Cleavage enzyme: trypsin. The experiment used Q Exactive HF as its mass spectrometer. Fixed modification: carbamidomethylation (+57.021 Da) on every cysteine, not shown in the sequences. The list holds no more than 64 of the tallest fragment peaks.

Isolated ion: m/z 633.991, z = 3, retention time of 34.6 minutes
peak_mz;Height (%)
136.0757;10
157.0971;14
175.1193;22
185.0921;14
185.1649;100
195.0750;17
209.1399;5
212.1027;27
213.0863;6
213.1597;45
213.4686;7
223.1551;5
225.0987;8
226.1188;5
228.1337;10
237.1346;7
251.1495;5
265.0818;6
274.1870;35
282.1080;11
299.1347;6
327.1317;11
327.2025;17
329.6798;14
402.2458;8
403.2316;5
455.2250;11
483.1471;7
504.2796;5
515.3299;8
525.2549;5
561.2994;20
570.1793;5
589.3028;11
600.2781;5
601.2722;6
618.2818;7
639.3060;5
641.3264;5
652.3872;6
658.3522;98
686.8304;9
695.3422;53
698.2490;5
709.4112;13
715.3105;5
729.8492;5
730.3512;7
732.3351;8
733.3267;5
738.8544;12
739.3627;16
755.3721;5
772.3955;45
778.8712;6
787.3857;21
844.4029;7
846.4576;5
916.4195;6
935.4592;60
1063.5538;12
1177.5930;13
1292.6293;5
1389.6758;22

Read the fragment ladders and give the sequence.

The precursor m/z of 633.991 at charge 3+ translates to a neutral mass of 1898.951 Da.

Take water plus a proton (19.018) as the start and read the y series from the C-terminus:
y1 175.1193: +156.1015 = R
y2 274.1870: +99.0677 = V
y3 403.2316: +129.0446 = E
y4 504.2796: +101.0480 = T
y5 561.2994: +57.0198 = G
y6 658.3522: +97.0528 = P
y7 772.3955: +114.0433 = N
y8 935.4592: +163.0637 = Y
y9 1063.5538: +128.0946 = K
y10 1177.5930: +114.0392 = N
y11 1292.6293: +115.0363 = D
y12 1389.6758: +97.0465 = P
Last y ion to whole peptide (MH+): 510.28 = unidentified residues

b series, reading in from the N-terminus, initial value a proton (1.007):
b2 213.1597: +212.1524 = possibly L/I + V (order not shown)
b3 327.2025: +114.0428 = N

Given the precursor mass, the b ion at 327.2025 and the y ion at 1389.6758 break bonds that are 184.09 apart: possibly P + S (order not shown)

Partial sequence: (212.1524 Da)N(184.09 Da)PDNKYNPGTEVR.

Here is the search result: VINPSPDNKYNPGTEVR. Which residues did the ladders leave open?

212.1524: VI, 212.152 by calculation
184.09: PS, 184.085 by calculation
The peptide's calculated mass is 1898.949 Da.

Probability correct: 99%
Assigned peaks: 185.1649 (a2) | 658.3522 (y6) | 935.4592 (y8) | 695.3422 (y12^2) | 213.1597 (b2) | 772.3955 (y7) | 274.1870 (y2) | 212.1027 (int NP) | 1389.6758 (y12) | 175.1193 (y1) | 787.3857 (y14^2) | 561.2994 (y5) | 327.2025 (b3) | 739.3627 (y13^2 isotope) | 157.0971 (int PS-CO) | 185.0921 (int PS) | 329.6798 (y6^2) | 1177.5930 (y10) | 1063.5538 (y9) | 738.8544 (y13^2) | 589.3028 (y10^2) | 327.1317 (int PDN) | 455.2250 (int PDNK) | 136.0757 (imm(Y)) | 228.1337 (int IN) | 686.8304 (y12-NH3^2) | 732.3351 (int PDNKYN) | 844.4029 (y15^2) | 730.3512 (y13-NH3^2) | 213.0863 (int PD) | 299.1347 (int NPS) | 778.8712 (y14-NH3^2) | 504.2796 (y4) | 641.3264 (y6-NH3) | 755.3721 (y7-NH3) | 1292.6293 (y11) | 525.2549 (y14^3) | 639.3060 (int PSPDNK) | 729.8492 (y13-H2O^2) | 403.2316 (y3)